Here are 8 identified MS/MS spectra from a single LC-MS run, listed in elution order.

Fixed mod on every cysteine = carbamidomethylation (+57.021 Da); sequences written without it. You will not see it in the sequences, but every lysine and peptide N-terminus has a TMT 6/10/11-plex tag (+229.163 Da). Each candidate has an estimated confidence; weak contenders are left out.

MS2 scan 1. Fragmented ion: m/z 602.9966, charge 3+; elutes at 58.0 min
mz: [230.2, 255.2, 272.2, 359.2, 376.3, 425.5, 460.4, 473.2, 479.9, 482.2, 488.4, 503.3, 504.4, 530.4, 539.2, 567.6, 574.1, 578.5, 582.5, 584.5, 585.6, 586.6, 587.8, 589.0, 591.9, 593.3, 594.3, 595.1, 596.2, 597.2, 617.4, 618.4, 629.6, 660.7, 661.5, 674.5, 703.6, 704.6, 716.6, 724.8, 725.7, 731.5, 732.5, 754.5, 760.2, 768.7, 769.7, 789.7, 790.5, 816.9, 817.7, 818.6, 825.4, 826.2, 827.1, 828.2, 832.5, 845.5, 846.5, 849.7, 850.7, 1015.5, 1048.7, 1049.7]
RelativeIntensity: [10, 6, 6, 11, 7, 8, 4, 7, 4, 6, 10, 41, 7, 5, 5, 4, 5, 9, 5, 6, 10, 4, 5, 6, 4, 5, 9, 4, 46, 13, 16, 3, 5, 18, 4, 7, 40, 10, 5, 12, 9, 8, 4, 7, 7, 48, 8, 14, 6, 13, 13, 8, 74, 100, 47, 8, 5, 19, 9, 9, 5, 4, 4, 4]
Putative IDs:
  EEEGGNLGYKPR | 0.99
Cleavages seen: 11 of 11 | Neutral mass: 1805.968 Da | Residues whose order the peaks leave open: none
Assignments: 272.2 is y(2) | 629.6 is y(3) | 849.7 is y(5) | 425.5 is y(5)²⁺ | 567.6 is y(8)²⁺ | 596.2 is y(9)²⁺ | 660.7 is y(10)²⁺ | 724.8 is y(11)²⁺ | 359.2 is b(1) | 488.4 is b(2) | 617.4 is b(3) | 674.5 is b(4) | 731.5 is b(5) | 845.5 is b(6) | 479.9 is b(7)²⁺ | 1015.5 is b(8) | 768.7 is b(10)²⁺ | 816.9 is b(11)²⁺ | 460.4 is a(2) | 618.4 is b(3) isotope | 732.5 is b(5) isotope | 846.5 is b(6) isotope | 850.7 is y(5) isotope

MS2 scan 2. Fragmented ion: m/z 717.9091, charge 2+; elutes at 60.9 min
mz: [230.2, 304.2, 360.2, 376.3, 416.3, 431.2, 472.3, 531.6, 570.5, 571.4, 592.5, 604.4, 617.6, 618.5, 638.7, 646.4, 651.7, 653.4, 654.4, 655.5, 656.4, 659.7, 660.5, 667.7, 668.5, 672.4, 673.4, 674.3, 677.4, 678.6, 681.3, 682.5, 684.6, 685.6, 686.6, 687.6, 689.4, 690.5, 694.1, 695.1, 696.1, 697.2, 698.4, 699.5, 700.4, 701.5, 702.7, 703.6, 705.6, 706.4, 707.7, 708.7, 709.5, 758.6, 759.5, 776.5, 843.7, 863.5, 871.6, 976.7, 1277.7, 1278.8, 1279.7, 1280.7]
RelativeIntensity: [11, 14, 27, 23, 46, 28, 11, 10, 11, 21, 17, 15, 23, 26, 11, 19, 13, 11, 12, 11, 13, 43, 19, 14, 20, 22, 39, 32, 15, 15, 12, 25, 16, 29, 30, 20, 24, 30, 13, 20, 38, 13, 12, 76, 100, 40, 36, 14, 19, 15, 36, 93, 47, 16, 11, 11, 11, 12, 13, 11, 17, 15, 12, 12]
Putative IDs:
  TQSLVISSQSR | 0.90
Cleavages seen: 4 of 10 | Organism: Synechococcus elongatus | Neutral mass: 1433.804 Da | Residues whose order the peaks leave open: T1-Q2, S3-L4, S7-R11
Assignments: 677.4 is y(6) | 776.5 is y(7) | 976.7 is y(9) | 659.7 is b(4) | 758.6 is b(5) | 871.6 is b(6) | 431.2 is a(2) | 708.7 is parent-H2O²⁺ | 660.5 is b(4) isotope

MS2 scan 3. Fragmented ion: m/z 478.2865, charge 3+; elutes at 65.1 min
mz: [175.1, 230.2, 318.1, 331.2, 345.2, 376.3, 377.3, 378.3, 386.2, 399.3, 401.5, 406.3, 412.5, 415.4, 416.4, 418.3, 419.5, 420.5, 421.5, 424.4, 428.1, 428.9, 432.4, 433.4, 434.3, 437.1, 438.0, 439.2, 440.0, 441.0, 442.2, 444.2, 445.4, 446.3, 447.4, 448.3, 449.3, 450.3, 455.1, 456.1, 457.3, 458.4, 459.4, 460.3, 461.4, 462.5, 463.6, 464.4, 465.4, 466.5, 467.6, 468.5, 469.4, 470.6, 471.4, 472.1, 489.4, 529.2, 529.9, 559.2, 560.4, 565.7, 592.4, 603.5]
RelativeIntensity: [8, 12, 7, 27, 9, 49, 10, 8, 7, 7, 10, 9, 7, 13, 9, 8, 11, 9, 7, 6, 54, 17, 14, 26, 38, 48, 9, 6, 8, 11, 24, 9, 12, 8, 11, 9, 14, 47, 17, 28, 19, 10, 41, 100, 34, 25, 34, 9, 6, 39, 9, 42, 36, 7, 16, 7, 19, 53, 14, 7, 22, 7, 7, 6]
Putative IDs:
  LDDQTAALK | 0.90
Cleavages seen: 3 of 8 | Organism: Synechococcus elongatus | Neutral mass: 1431.838 Da | Residues whose order the peaks leave open: L1-A6
Assignments: 376.3 is y(1) | 489.4 is y(2) | 560.4 is y(3) | 437.1 is b(6)²⁺ | 529.2 is b(8)²⁺ | 471.4 is y(2)-H2O | 377.3 is y(1) isotope

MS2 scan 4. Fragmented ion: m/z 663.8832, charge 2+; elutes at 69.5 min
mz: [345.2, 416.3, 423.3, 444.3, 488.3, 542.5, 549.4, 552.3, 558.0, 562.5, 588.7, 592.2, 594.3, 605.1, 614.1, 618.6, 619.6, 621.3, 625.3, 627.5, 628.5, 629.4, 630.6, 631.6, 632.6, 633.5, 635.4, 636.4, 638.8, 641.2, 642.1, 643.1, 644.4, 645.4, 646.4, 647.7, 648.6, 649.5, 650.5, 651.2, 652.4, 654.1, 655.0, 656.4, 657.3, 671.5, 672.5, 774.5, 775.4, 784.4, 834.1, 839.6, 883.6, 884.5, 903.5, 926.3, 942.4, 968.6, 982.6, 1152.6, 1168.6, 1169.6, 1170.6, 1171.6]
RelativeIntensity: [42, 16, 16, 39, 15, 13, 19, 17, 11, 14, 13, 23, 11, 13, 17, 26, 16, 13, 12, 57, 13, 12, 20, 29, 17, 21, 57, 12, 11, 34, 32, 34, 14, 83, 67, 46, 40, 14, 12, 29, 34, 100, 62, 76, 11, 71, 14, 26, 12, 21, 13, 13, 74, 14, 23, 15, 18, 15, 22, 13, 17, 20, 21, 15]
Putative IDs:
  DVPDGALAIAR | 0.99
Cleavages seen: 6 of 10 | Organism: Synechococcus elongatus | Neutral mass: 1325.752 Da | Residues whose order the peaks leave open: P3-D4, G5-A6, L7-A8, I9-A10
Assignments: 671.5 is y(7) | 883.6 is y(9) | 982.6 is y(10) | 345.2 is b(1) | 444.3 is b(2) | 656.4 is b(4) | 784.4 is b(6) | 968.6 is b(8) | 1152.6 is b(10) | 416.3 is a(2) | 657.3 is b(4) isotope | 672.5 is y(7) isotope | 884.5 is y(9) isotope

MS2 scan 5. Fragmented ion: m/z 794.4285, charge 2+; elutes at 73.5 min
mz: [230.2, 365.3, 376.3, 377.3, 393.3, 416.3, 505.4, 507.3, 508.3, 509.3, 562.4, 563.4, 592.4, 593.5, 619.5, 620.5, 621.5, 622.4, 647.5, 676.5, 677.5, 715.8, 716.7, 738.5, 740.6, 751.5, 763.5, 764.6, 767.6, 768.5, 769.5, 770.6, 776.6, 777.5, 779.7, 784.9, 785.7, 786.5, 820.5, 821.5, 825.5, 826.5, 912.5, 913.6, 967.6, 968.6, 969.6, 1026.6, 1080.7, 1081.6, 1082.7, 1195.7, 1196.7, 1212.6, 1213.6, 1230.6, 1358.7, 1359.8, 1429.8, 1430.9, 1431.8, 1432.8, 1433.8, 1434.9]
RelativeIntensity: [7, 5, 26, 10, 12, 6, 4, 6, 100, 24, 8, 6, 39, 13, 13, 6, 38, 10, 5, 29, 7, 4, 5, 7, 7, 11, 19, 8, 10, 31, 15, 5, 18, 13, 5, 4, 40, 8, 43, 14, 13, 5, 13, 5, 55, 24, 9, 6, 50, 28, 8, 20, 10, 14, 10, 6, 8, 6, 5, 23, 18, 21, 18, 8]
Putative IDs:
  YDIFGSGGGEK | 0.99
Cleavages seen: 10 of 10 | Organism: Synechococcus elongatus | Neutral mass: 1586.842 Da | Residues whose order the peaks leave open: none
Assignments: 376.3 is y(1) | 505.4 is y(2) | 562.4 is y(3) | 619.5 is y(4) | 676.5 is y(5) | 763.5 is y(6) | 820.5 is y(7) | 967.6 is y(8) | 1080.7 is y(9) | 1195.7 is y(10) | 393.3 is b(1) | 508.3 is b(2) | 621.5 is b(3) | 768.5 is b(4) | 825.5 is b(5) | 912.5 is b(6) | 969.6 is b(7) | 1026.6 is b(8) | 1212.6 is b(10) | 751.5 is b(4)-NH3 | 365.3 is a(1) | 740.6 is a(4) | 785.7 is parent-H2O²⁺ | 509.3 is b(2) isotope | 620.5 is y(4) isotope | 622.4 is b(3) isotope | 677.5 is y(5) isotope | 764.6 is y(6) isotope | 769.5 is b(4) isotope | 821.5 is y(7) isotope | 826.5 is b(5) isotope | 913.6 is b(6) isotope | 968.6 is y(8) isotope | 1081.6 is y(9) isotope | 1196.7 is y(10) isotope | 1213.6 is b(10) isotope

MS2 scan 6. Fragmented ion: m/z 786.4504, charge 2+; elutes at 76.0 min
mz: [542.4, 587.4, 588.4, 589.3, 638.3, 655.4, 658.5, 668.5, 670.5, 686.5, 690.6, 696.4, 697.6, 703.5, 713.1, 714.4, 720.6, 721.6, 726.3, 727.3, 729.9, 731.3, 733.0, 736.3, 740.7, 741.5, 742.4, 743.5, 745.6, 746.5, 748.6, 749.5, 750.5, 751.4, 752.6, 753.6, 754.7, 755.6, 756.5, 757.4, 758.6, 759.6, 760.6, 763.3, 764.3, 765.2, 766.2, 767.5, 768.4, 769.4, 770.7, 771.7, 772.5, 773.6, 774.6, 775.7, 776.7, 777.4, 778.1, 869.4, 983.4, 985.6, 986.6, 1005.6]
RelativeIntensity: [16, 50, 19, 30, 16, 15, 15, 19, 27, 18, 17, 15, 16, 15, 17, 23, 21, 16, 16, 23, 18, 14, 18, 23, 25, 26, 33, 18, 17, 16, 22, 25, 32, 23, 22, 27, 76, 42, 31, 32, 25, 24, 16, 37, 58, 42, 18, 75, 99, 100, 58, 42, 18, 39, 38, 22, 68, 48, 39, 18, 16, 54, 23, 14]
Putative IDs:
  ALQQVTDLEGLR | 0.90
Cleavages seen: 4 of 11 | Neutral mass: 1570.886 Da | Residues whose order the peaks leave open: A1-Q3, T6-D7, L8-R12
Assignments: 587.4 is y(5) | 542.4 is b(3) | 670.5 is b(4) | 769.4 is b(5) | 985.6 is b(7) | 741.5 is a(5) | 588.4 is y(5) isotope | 986.6 is b(7) isotope

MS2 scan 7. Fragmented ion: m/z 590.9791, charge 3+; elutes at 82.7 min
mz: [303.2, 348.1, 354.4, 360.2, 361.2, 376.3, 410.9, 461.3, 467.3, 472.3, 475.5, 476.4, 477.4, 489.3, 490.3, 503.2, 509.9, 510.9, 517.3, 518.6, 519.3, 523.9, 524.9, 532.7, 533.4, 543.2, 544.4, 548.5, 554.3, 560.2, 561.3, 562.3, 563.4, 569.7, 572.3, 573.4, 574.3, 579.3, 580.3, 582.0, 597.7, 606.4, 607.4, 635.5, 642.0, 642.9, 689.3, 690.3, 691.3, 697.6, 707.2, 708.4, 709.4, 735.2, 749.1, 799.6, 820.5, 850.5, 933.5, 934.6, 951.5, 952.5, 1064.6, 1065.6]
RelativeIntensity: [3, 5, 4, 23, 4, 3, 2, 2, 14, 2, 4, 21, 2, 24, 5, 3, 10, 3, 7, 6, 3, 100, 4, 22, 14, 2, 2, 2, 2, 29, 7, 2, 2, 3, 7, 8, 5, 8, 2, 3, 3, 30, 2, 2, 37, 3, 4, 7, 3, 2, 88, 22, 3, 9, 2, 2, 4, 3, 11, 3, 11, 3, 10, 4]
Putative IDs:
  SSLAFDTIFAEGQR | 0.99
Cleavages seen: 8 of 13 | Organism: Synechococcus elongatus | Neutral mass: 1769.915 Da | Residues whose order the peaks leave open: S1-L3, A4-D6, Q13-R14
Assignments: 303.2 is y(2) | 360.2 is y(3) | 489.3 is y(4) | 560.2 is y(5) | 707.2 is y(6) | 820.5 is y(7) | 461.3 is y(8)²⁺ | 517.3 is b(3) | 850.5 is b(6) | 951.5 is b(7) | 476.4 is b(7)²⁺ | 1064.6 is b(8) | 532.7 is b(8)²⁺ | 606.4 is b(9)²⁺ | 642.0 is b(10)²⁺ | 735.2 is b(12)²⁺ | 689.3 is y(6)-H2O | 690.3 is y(6)-NH3 | 509.9 is y(9)-H2O²⁺ | 933.5 is b(7)-H2O | 467.3 is b(7)-H2O²⁺ | 523.9 is b(8)-H2O²⁺ | 376.3 is a(2) | 361.2 is y(3) isotope | 490.3 is y(4) isotope | 561.3 is y(5) isotope | 691.3 is y(6)-NH3 isotope | 708.4 is y(6) isotope | 934.6 is b(7)-H2O isotope | 952.5 is b(7) isotope | 1065.6 is b(8) isotope

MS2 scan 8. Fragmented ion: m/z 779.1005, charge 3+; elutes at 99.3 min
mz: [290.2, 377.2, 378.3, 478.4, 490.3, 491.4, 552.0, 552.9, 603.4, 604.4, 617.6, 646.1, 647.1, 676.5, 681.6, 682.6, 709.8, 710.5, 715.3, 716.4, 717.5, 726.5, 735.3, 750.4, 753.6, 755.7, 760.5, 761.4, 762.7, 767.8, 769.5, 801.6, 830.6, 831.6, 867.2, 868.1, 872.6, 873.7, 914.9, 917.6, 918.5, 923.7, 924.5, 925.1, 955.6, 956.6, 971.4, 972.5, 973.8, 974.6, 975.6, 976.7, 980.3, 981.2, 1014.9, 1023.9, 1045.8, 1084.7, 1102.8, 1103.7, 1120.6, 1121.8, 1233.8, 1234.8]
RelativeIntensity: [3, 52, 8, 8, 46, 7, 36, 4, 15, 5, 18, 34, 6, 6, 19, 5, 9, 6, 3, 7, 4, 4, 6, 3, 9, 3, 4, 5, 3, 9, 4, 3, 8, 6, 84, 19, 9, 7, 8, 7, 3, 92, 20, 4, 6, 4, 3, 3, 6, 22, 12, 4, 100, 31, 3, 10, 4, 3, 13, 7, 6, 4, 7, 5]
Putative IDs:
  LADFPVTFLGAGSNLLISDR | 0.99
Cleavages seen: 13 of 19 | Organism: Synechococcus elongatus | Neutral mass: 2334.280 Da | Residues whose order the peaks leave open: L1-F4, P5-V6, T7-F8, D19-R20
Assignments: 290.2 is y(2) | 377.2 is y(3) | 490.3 is y(4) | 603.4 is y(5) | 716.4 is y(6) | 917.6 is y(8) | 974.6 is y(9) | 552.0 is y(11)²⁺ | 676.5 is b(4) | 872.6 is b(6) | 1120.6 is b(8) | 1233.8 is b(9) | 617.6 is b(9)²⁺ | 646.1 is b(10)²⁺ | 681.6 is b(11)²⁺ | 709.8 is b(12)²⁺ | 753.6 is b(13)²⁺ | 867.2 is b(15)²⁺ | 923.7 is b(16)²⁺ | 980.3 is b(17)²⁺ | 1023.9 is b(18)²⁺ | 955.6 is b(7)-H2O | 1102.8 is y(11) or b(8)-H2O | 378.3 is y(3) isotope | 491.4 is y(4) isotope | 604.4 is y(5) isotope | 717.5 is y(6) isotope | 918.5 is y(8) isotope | 975.6 is y(9) isotope | 1121.8 is b(8) isotope | 1234.8 is b(9) isotope

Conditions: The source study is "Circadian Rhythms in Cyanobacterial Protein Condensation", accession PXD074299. organism=Synechococcus elongatus PCC 7942 = FACHB-805. Pellet and supernatant proteins chloroform-methanol extracted, trypsin digested, TMT labelled and fractionated; nano C18 Reprosil column, 180 min ACN gradient, Orbitrap Fusion Lumos DDA top20 HCD. Proteolysis: trypsin. Spectra were acquired by CID fragmentation; the instrument was Orbitrap Fusion Lumos. Fragment m/z values are accurate only to about 0.5.